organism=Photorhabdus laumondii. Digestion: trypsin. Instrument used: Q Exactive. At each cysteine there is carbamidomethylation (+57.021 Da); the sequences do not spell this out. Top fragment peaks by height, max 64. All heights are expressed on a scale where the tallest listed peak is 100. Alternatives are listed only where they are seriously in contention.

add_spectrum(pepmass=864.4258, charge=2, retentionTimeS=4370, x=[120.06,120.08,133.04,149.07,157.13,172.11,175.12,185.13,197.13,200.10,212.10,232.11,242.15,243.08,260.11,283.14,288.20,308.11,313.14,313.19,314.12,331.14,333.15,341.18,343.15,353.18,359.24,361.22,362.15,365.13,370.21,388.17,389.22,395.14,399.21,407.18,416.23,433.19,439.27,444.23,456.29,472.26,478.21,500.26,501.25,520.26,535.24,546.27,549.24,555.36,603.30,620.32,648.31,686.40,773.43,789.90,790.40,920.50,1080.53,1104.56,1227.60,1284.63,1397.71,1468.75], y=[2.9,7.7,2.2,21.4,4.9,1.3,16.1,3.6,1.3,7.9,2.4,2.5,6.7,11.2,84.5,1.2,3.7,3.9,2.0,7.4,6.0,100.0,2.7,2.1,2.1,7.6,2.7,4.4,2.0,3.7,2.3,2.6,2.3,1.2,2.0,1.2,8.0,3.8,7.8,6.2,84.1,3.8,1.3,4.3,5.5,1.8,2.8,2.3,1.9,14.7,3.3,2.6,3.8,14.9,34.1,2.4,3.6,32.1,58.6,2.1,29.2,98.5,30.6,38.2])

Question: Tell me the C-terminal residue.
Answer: Arginine, symbol R.

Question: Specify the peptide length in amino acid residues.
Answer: Peptide length = 15 residues.

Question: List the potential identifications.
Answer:
1. MQALGFCFSMVPALR (0.99)

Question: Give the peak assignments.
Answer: y1 175.12, y2 288.20, y3 359.24, y4 456.29, y5 555.36, y6 686.40, y7 773.43, y8 920.50, y9 1080.53, y10 1227.60, y11 1284.63, y12 1397.71, y13 1468.75, b2 260.11, b3 331.14, b4 444.23, b5 501.25, b6 648.31, y4-17 439.27, y14-18^2 789.90, y14-17^2 790.40, b2-17 243.08, b3-18 313.14, b3-17 314.12, a2 232.11, a4 416.23, a6 620.32, AL-28 internal 157.13, QA-28 internal 172.11, AL internal 185.13, VP internal 197.13, QA internal 200.10, ALG internal 242.15, FC internal 308.11, QAL internal 313.19, GFC internal 365.13, QALG internal 370.21, ALGF internal 389.22, CFS internal 395.14, MVPA internal 399.21, LGFC internal 478.21, imm(F) 120.08, imm(C(cam)) 133.04

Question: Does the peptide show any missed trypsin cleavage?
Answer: None were missed.

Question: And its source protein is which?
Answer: PTS mannose transporter subunit IID (manZ, A0A6L9JXA6), residues 44 to 58.

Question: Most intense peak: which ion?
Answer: You are looking at b3 at m/z 331.14, which corresponds to the first 3 residues (MQA), charge 1+.